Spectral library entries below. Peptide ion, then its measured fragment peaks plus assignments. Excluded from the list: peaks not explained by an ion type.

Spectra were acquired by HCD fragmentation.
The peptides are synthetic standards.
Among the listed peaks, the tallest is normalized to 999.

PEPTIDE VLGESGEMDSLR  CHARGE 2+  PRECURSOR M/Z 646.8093
m/z 102.055 intensité 12 "E immonium"
m/z 159.076 intensité 27 "int. GE-CO"
m/z 171.112 intensité 29 "int. LG"
m/z 175.118 intensité 53 "y1"
m/z 185.164 intensité 628 "a2"
m/z 187.071 intensité 58 "int. GE"
m/z 213.159 intensité 224 "b2"
m/z 270.180 intensité 96 "b3"
m/z 274.102 intensité 50 "int. GES"
m/z 300.154 intensité 37 "int. LGE"
m/z 371.228 intensité 29 "a4"
m/z 375.234 intensité 135 "y3"
m/z 381.214 intensité 11 "b4-H2O"
m/z 387.188 intensité 14 "int. LGES"
m/z 399.224 intensité 22 "b4"
m/z 490.260 intensité 60 "y4"
m/z 531.729 intensité 28 "y10-H2O++"
m/z 597.278 intensité 27 "y11++"
m/z 621.301 intensité 134 "y5"
m/z 750.344 intensité 56 "y6"
m/z 807.365 intensité 217 "y7"
m/z 876.392 intensité 18 "y8-H2O"
m/z 894.396 intensité 443 "y8"
m/z 1023.440 intensité 87 "y9"
m/z 1062.449 intensité 58 "y10-H2O"
m/z 1080.459 intensité 999 "y10"
m/z 1193.543 intensité 73 "y11"
Certainty: high